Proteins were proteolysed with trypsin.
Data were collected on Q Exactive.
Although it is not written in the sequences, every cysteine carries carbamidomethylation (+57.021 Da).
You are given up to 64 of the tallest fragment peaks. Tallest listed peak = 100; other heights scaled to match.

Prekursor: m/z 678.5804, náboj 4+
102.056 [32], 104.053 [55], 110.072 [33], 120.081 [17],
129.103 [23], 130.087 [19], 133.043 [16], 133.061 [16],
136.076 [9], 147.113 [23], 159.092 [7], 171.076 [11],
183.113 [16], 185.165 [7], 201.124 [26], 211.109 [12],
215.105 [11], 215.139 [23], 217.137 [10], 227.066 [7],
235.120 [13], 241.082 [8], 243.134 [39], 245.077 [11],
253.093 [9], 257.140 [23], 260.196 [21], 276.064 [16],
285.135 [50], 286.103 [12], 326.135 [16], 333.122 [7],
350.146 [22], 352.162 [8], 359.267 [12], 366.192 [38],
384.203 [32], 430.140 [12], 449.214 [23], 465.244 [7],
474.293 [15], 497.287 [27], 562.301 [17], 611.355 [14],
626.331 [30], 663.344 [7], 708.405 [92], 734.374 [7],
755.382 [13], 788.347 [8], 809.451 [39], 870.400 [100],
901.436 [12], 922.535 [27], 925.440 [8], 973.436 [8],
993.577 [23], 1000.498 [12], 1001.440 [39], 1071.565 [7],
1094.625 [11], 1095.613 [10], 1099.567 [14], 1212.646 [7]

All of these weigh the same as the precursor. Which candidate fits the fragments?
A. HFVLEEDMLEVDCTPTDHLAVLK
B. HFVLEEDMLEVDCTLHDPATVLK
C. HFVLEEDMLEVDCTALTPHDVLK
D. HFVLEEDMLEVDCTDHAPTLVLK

Answer: C
In terms of matched b and y ions, the counts are 12 for A, 12 for B, 17 for C and 12 for D.

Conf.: 99%
Fragment assignments: imm E (102.056), imm M (104.053), imm H (110.072), imm F (120.081), y1-H2O (129.103), y1-NH3 (130.087), imm C(cam) (133.043), y1 (147.113), internal-VD (215.105), internal-LT (215.139), internal-ED-H2O (227.066), internal-PH (235.120), internal-LE (243.134), internal-ED (245.077), internal-HD (253.093), a2 (257.140), y2 (260.196), internal-DC (276.064), b2 (285.135), internal-CTA (333.122), internal-PHD (350.146), internal-HDV (352.162), y3 (359.267), b3-H2O (366.192), b3 (384.203), internal-PHDV (449.214), internal-HDVL (465.244), y4 (474.293), b4 (497.287), internal-PHDVL (562.301), y5 (611.355), b5 (626.331), y6 (708.405), b6 (755.382), y7 (809.451), b7 (870.400), y8 (922.535), y9 (993.577), b8 (1001.440), y10 (1094.625)